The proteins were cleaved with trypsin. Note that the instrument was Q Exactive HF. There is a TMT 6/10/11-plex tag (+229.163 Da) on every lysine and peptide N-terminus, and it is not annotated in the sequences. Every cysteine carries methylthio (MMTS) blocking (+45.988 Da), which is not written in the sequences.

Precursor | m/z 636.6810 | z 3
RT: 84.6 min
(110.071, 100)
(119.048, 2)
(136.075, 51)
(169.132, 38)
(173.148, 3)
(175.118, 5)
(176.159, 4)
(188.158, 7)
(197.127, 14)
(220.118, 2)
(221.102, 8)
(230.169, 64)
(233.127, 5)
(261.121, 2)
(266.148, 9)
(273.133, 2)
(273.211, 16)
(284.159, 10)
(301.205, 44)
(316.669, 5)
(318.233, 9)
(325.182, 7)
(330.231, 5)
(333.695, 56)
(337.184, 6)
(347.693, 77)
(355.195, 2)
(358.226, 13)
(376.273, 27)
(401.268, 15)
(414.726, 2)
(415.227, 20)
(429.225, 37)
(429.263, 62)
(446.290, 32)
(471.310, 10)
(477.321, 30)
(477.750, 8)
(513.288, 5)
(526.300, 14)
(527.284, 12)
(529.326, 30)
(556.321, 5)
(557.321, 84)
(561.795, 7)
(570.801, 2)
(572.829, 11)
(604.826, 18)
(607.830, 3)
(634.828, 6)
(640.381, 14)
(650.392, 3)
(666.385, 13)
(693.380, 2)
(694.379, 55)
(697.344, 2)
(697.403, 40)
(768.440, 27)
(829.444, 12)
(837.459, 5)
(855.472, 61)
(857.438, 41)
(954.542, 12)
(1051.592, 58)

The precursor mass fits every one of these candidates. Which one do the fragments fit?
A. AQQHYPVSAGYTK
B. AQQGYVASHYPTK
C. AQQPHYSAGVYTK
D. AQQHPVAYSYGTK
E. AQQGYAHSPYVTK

A
Matched b and y ion counts: 21 for A, 5 for B, 9 for C, 9 for D and 5 for E.

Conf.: confident
Annotation:
immonium H 110.071
b3 557.321
b4^2 347.693
cleaved tag 230.169
b2 429.263
y6 855.472
y8 1051.592
b4 694.379
immonium Y 136.075
b1 301.205
b5 857.438
y4 697.403
internal-PV-CO 169.132
b5^2 429.225
y2 477.321
a3 529.326
y1 376.273
y5 768.440
a1 273.211
a2 401.268
internal-PV 197.127
y8^2 526.300
y3 640.381
a4 666.385
a5 829.444
b7^2 527.284
y7 954.542
internal-PVS 284.159
internal-PVS-H2O 266.148
b6^2 477.750
b8-H2O^2 561.795
b10^2 634.828
internal-YP-CO 233.127
y6-H2O 837.459
y9^2 607.830
internal-PVSA 355.195
b8^2 570.801
internal-YP 261.121